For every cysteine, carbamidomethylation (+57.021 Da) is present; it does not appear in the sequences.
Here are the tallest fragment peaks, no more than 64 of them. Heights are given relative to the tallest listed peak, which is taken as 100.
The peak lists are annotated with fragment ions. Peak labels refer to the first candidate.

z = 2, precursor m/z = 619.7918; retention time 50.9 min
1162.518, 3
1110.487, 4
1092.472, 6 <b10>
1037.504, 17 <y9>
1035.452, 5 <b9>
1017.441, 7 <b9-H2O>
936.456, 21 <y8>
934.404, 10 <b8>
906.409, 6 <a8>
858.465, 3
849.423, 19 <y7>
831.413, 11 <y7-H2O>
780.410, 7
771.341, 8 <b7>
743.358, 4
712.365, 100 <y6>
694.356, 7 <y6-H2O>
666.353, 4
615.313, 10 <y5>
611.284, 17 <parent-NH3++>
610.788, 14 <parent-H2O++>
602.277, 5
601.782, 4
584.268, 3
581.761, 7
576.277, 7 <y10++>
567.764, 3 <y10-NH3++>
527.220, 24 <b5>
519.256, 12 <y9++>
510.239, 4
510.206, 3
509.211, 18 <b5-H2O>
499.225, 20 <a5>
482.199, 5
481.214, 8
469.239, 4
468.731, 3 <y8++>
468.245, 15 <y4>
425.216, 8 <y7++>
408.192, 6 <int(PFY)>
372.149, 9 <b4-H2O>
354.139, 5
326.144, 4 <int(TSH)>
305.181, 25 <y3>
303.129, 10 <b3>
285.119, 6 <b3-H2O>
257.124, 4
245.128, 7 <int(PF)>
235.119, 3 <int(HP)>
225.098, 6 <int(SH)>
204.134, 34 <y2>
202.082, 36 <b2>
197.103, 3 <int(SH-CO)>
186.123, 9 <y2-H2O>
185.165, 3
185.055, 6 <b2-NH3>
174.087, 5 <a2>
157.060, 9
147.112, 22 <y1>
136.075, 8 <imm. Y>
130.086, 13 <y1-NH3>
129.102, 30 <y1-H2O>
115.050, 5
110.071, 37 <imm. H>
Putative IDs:
* SNTSHPFYTGK - near certain
Chemical formula: C55H79N15O18; Explained intensity: 87%; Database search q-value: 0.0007; Stretches of unproven order: none

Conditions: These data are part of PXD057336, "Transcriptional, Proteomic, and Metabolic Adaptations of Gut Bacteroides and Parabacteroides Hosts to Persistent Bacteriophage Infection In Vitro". Digested with trypsin. Peptides were fragmented with HCD and the spectra were recorded on Orbitrap Exploris 480.